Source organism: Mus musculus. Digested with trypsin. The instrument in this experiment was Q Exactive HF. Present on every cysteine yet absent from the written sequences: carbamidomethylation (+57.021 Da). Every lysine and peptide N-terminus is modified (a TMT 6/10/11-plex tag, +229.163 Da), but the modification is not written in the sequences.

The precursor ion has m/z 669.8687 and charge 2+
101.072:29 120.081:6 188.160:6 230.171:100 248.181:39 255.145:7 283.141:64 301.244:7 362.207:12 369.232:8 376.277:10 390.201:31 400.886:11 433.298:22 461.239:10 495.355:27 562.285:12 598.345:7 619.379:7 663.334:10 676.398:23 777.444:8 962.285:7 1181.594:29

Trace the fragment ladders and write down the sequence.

In neutral form, the 2+ precursor at m/z 669.8687 has a mass of 1337.723 Da.

y ions read from the C-terminal end; the starting point is water plus a proton (19.018):
y1 376.277: +357.259 = K(+229.16)
y2 433.298: +57.021 = G
y3 619.379: +186.081 = W
y4 676.398: +57.019 = G
y5 777.444: +101.046 = T
From the final y ion to the full peptide (MH+): 561.29 = a gap, left open

b series, N-terminal residue first, counted from a proton (1.007):
b1 390.201: +389.194 = C(+57.02) with the terminal +229.16
b2 461.239: +71.038 = A
b3 562.285: +101.046 = T
b4 663.334: +101.049 = T

The matched sequence, CATTGWGK, has a theoretical mass of 1337.717 Da.

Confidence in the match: 99%
Marked peaks: 230.17 cleaved tag; 362.21 a1+; 376.28 y1+; 390.20 b1+; 433.30 y2+; 461.24 b2+; 562.29 b3+; 619.38 y3+; 663.33 b4+; 676.40 y4+; 777.44 y5+